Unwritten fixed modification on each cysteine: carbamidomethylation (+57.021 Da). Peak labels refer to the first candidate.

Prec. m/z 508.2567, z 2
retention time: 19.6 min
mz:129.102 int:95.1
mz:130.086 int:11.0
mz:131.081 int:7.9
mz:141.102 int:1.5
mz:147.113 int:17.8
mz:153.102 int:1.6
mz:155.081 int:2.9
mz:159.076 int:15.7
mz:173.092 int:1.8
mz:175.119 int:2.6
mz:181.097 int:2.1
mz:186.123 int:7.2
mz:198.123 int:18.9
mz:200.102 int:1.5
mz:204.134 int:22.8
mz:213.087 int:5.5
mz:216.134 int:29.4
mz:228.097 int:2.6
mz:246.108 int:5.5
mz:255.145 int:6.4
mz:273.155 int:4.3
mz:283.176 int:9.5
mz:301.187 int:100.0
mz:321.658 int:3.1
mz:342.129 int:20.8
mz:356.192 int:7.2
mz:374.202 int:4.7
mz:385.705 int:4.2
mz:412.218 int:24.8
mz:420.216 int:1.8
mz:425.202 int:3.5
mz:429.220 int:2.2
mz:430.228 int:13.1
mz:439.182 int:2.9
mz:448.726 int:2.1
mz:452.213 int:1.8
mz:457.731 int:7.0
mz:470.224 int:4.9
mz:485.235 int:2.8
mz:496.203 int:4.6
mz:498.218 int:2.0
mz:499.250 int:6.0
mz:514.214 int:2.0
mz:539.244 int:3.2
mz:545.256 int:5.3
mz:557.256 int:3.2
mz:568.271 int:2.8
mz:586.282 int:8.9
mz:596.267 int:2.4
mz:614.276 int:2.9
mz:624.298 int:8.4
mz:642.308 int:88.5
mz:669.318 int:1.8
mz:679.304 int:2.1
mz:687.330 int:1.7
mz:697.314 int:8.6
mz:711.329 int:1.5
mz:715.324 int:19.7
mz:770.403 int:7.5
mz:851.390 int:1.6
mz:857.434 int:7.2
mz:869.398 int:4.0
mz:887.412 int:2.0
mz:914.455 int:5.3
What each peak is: [(147.113, "y1"), (204.134, "y2"), (301.187, "y3"), (430.228, "y4"), (545.256, "y5"), (642.308, "y6"), (321.658, "y6^2"), (770.403, "y7"), (385.705, "y7^2"), (857.434, "y8"), (429.220, "y8^2"), (914.455, "y9"), (457.731, "y9^2"), (159.076, "b2"), (246.108, "b3"), (374.202, "b4"), (586.282, "b6"), (715.324, "b7"), (869.398, "b9"), (129.102, "y1-H2O"), (130.086, "y1-NH3"), (186.123, "y2-H2O"), (283.176, "y3-H2O"), (412.218, "y4-H2O"), (624.298, "y6-H2O"), (420.216, "y8-H2O^2"), (448.726, "y9-H2O^2"), (228.097, "b3-H2O"), (356.192, "b4-H2O"), (568.271, "b6-H2O"), (697.314, "b7-H2O"), (851.390, "b9-H2O"), (131.081, "a2"), (687.330, "a7"), (499.250, "precursor-H2O^2"), (155.081, "internal PG"), (198.123, "internal SK-H2O"), (213.087, "internal PD"), (216.134, "internal SK"), (255.145, "internal GSK-H2O"), (273.155, "internal GSK"), (342.129, "internal PDE"), (439.182, "internal PDEP"), (470.224, "internal KPDE"), (496.203, "internal PDEPG")]
Rank 1: TGSKPDEPGK, 0.99
Elemental formula: C42H70N12O17
Monoisotopic mass: 1014.4982 Da
Matched intensity: 94%
Neutral mass: 1014.499 Da

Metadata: Species sampled: Homo sapiens. Experimental condition: clinical group: histologically normal; time: fetal; material: brain; extract: basic reversed-phase peptide fractionation; method: basic reversed-phase fractionation, LTQ Orbitrap Elite; fraction: 16. Precursor fragmentation: HCD.